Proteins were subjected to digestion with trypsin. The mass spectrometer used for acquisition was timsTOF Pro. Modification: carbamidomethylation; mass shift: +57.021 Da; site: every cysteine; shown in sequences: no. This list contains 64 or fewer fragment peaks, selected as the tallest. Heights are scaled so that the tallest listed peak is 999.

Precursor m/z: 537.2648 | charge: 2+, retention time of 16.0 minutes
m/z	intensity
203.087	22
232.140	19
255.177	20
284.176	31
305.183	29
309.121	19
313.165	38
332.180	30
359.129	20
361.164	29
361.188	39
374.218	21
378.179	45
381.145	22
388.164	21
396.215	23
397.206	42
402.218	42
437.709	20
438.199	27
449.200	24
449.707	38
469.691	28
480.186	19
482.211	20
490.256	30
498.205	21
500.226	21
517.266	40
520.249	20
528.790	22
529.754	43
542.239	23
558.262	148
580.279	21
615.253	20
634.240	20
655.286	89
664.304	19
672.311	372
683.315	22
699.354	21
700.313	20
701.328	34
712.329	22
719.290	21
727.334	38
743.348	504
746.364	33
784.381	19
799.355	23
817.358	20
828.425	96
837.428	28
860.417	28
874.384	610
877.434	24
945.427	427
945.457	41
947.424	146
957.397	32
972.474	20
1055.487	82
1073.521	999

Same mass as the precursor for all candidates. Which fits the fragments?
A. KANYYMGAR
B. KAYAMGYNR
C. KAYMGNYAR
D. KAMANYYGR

Option D.

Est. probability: 99%
Peak identities: internal-AM at 203.087; y2+ at 232.140; b3-H2O+ at 313.165; y3-NH3+ at 378.179; internal-AMAN at 388.164; b4+ at 402.218; y4+ at 558.262; y5-NH3+ at 655.286; y5+ at 672.311; y6+ at 743.348; y7+ at 874.384; y8+ at 945.427; precursor+ at 1073.521